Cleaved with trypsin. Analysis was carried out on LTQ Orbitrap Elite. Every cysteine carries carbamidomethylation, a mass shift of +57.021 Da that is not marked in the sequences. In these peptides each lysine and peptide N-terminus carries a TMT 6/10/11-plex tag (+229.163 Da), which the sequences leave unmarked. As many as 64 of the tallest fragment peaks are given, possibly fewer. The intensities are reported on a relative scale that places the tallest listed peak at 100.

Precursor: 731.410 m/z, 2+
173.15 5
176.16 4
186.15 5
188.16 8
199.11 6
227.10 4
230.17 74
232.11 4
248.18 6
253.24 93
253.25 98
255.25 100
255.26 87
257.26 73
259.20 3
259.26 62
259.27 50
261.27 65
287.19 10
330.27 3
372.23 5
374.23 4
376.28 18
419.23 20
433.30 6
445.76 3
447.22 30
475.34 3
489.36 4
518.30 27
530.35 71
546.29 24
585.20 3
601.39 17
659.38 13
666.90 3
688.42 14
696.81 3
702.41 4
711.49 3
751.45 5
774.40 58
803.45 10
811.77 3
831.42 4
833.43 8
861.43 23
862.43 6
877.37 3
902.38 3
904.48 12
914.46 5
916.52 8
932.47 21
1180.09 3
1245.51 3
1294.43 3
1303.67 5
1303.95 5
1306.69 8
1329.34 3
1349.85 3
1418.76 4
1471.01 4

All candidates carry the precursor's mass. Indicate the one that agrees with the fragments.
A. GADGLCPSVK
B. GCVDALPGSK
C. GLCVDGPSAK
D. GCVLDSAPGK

Which one? D, GCVLDSAPGK.

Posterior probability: 99%
What each peak is:
- whole tag, 230.17
- a1, 259.20
- b1, 287.19
- y1, 376.28
- a2, 419.23
- y2, 433.30
- b2, 447.22
- a3, 518.30
- y3, 530.35
- b3, 546.29
- y4, 601.39
- b4, 659.38
- y5, 688.42
- b5, 774.40
- y6, 803.45
- a6, 833.43
- b6, 861.43
- a7, 904.48
- b7-H2O, 914.46
- b7, 932.47